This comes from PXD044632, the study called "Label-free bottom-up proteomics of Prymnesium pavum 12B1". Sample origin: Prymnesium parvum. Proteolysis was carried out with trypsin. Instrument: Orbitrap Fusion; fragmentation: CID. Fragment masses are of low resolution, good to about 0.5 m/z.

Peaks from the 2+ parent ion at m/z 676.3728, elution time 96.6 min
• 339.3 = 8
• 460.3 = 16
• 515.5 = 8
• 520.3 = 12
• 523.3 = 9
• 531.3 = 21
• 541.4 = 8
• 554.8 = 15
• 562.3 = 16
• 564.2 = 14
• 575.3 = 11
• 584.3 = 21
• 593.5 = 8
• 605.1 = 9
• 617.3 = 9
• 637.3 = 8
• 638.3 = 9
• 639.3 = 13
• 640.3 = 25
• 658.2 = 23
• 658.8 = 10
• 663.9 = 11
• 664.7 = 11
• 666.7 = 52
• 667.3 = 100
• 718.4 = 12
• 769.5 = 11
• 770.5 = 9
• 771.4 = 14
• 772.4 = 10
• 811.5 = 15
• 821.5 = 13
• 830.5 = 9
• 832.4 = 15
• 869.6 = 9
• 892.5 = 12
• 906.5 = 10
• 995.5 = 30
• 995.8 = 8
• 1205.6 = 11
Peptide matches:
#1 ALTAYETAASLLK (99%)
Elemental formula: C61H102N14O20; Error: -6.2 ppm; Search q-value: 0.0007; Protein's organism: Prymnesium parvum; Residues the ladder does not order: A1-A4, E6-A8, S10-L12
Ions assigned:
* 339.3 = b(4)-H2O
* 460.3 = y(4)
* 520.3 = b(5)
* 531.3 = y(5)
* 584.3 = y(6)-H2O or y(11)^2+
* 667.3 = parent-H2O^2+
* 821.5 = b(8)
* 832.4 = y(8)
* 892.5 = b(9)
* 995.5 = y(9)
* 1205.6 = b(12)